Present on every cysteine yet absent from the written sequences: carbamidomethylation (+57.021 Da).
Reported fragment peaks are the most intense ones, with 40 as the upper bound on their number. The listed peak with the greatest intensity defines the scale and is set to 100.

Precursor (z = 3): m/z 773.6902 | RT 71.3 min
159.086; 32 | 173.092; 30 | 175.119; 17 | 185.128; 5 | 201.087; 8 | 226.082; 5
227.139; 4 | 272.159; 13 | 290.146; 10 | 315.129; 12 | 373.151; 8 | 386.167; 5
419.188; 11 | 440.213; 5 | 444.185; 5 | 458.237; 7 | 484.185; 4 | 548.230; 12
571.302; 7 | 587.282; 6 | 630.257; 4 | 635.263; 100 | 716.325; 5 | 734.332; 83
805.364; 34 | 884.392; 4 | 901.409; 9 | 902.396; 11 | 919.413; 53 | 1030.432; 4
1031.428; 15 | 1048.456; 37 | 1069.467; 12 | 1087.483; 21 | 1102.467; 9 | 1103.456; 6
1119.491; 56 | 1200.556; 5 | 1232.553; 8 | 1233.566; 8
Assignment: TAVWEQEGWLAENAVSEEDR 99%
Precursor mass error: +1.6 ppm
Matched intensity: 84%
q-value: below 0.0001
Source protein: RRM domain-containing protein (SMACR_06729, A0A8S8ZQ38)
Position in protein: 195-214
Organism: Sordaria macrospora
Measured neutral mass: 2318.049 Da
Residues the ladder does not order: T1-A2, Q6-G8
Peak annotations: y5 = 635.263 | y6 = 734.332 | y10 = 1119.491 | y8 = 919.413 | y9 = 1048.456 | y7 = 805.364 | b2 = 173.092 | b9 = 1087.483 | y1 = 175.119 | y9-NH3 = 1031.428 | b3 = 272.159 | y4 = 548.230 | int QEG = 315.129 | b9-H2O = 1069.467 | y3 = 419.188 | y2 = 290.146 | y10-NH3 = 1102.467 | b8 = 901.409 | int EGW = 373.151 | int AE = 201.087 | b4 = 458.237 | b5 = 587.282 | int WEQ = 444.185 | y6-H2O = 716.325 | int LA = 185.128 | int AENA = 386.167

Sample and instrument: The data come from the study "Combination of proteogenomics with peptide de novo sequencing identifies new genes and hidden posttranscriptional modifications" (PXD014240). Organism: Sordaria macrospora. Sample details: strain: R19027 (wild type); genotype: wild type; genome: PRJNA391581; material: mycelium; time: 7 days; medium: BMM liquid medium; method: trypsin digestion, pH 8. Digestion was done with trypsin.